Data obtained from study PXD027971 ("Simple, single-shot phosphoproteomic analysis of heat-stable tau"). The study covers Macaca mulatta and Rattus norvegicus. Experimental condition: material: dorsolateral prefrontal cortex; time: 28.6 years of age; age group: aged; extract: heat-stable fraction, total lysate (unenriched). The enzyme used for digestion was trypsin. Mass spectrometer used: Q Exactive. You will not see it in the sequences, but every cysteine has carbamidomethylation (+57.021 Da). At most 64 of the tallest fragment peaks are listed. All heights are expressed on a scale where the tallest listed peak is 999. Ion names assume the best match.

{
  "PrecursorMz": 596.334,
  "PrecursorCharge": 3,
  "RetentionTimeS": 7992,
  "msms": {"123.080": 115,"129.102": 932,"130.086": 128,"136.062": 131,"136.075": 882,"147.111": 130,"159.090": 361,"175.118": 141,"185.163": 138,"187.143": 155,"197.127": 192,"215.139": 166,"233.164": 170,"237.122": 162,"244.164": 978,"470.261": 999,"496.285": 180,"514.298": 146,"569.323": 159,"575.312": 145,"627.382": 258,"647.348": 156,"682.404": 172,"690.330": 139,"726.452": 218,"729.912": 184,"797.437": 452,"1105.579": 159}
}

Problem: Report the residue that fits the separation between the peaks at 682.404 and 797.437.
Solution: Gap 115.033: aspartate (D), residue mass 115.027.

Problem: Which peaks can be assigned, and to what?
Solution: y1 +K (147.111); y2 +P (244.164); y4 +PE (470.261); y5 +V (569.323); y6 +L (682.404); y7 +D (797.437); b5 (514.298); b6 +L (627.382); b7 +V (726.452); b10 +TYD (1105.579); y1-H2O (129.102); y1-NH3 (130.086); b5-H2O (496.285); int TL-CO (187.143); int VP (197.127); int TL (215.139); imm. Y (136.075)

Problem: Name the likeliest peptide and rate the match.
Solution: KGINTLVTYDLVPEPK 99%

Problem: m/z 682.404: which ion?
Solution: At m/z 682.404 the ion is y6, which denotes the last 6 residues (LVPEPK), charge 1+.

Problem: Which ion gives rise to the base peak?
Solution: For m/z 470.261, the assignment is y4: the last 4 residues (PEPK), charge 1+.